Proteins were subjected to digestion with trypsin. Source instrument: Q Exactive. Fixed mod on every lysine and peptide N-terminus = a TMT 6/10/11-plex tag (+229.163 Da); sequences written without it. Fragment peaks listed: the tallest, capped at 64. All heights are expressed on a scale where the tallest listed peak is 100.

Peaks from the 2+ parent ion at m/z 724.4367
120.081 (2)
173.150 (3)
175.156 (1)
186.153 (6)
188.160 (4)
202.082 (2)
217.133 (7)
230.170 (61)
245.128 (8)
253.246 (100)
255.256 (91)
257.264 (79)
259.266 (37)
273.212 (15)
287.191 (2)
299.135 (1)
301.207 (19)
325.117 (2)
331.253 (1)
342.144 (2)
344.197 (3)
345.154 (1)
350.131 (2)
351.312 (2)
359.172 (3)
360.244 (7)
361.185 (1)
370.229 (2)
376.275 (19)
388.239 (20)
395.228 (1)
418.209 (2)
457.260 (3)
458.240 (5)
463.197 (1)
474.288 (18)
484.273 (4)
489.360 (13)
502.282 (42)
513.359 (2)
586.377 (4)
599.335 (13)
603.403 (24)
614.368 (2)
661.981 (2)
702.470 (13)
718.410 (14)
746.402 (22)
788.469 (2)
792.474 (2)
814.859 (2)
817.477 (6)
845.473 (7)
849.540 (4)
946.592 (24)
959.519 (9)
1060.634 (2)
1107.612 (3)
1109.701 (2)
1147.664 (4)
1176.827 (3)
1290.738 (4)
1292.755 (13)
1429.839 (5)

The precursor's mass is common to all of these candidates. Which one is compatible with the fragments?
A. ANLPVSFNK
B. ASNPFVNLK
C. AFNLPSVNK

Option B, ASNPFVNLK.

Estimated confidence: high
Annotation:
m/z 230.17: cleaved tag
m/z 502.28: b3
m/z 603.40: y3
m/z 946.59: y6
m/z 746.40: b5
m/z 388.24: b2
m/z 376.28: y1
m/z 301.21: b1
m/z 474.29: a3
m/z 273.21: a1
m/z 718.41: a5
m/z 489.36: y2
m/z 599.34: b4
m/z 702.47: y4
m/z 959.52: b7
m/z 845.47: b6
m/z 360.24: a2
m/z 817.48: a6
m/z 458.24: internal-NPFV
m/z 586.38: y3-NH3
m/z 849.54: y5
m/z 1147.66: y8
m/z 484.27: b3-H2O
m/z 344.20: internal-PFV
m/z 359.17: internal-NPF
m/z 1060.63: y7
m/z 370.23: b2-H2O
m/z 120.08: immonium F
m/z 361.19: internal-FVN
m/z 299.14: internal-SNP